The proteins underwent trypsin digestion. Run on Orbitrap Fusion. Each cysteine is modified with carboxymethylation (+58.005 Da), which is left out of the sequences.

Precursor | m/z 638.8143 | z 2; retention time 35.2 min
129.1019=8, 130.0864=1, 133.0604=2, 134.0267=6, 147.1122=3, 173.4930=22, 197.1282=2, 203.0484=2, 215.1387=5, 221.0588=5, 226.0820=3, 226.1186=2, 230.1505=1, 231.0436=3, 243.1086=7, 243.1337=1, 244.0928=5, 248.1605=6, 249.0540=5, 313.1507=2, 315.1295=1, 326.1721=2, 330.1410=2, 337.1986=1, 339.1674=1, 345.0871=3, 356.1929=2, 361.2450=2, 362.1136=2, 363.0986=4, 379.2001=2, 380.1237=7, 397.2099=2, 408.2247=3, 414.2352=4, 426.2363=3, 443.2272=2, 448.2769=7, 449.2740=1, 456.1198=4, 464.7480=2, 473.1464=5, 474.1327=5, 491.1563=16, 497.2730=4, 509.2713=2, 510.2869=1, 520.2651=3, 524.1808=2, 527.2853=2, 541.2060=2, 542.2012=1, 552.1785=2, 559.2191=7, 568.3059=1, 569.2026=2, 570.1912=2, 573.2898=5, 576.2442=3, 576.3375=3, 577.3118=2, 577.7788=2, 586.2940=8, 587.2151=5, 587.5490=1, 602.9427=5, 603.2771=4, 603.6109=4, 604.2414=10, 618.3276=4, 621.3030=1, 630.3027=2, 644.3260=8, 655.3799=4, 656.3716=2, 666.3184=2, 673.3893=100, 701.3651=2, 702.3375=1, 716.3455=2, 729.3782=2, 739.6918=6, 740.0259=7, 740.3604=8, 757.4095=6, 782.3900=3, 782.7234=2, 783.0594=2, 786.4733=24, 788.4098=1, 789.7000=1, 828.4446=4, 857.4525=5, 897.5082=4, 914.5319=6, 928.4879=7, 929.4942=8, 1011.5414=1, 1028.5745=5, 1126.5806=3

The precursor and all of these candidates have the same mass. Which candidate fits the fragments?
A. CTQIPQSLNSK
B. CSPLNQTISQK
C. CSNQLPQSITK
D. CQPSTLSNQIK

C; CSNQLPQSITK. How many b and y ions match? 1 for A, 4 for B, 14 for C and 1 for D.

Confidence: confident
Marked peaks:
y1+ 147.1122
y2+ 248.1605
y3+ 361.2450
y4+ 448.2769
y5+ 576.3375
y6+ 673.3893
y6++ 337.1986
y7+ 786.4733
y8+ 914.5319
y9+ 1028.5745
b2+ 249.0540
b3+ 363.0986
b4+ 491.1563
b5+ 604.2414
y1-H2O+ 129.1019
y1-NH3+ 130.0864
y2-H2O+ 230.1505
y6-H2O+ 655.3799
y8-NH3+ 897.5082
y9-NH3+ 1011.5414
b2-H2O+ 231.0436
b3-H2O+ 345.0871
b4-H2O+ 473.1464
b4-NH3+ 474.1327
b5-NH3+ 587.2151
a1+ 134.0267
a2+ 221.0588
a5+ 576.2442
precursor-NH3++ 630.3027
internal IT-H2O 197.1282
internal IT 215.1387
internal PQ 226.1186
internal NQ 243.1086
internal PQS 313.1507
internal SNQ 330.1410
internal NQL 356.1929
internal LPQS 426.2363
internal SNQL 443.2272
internal PQSIT 527.2853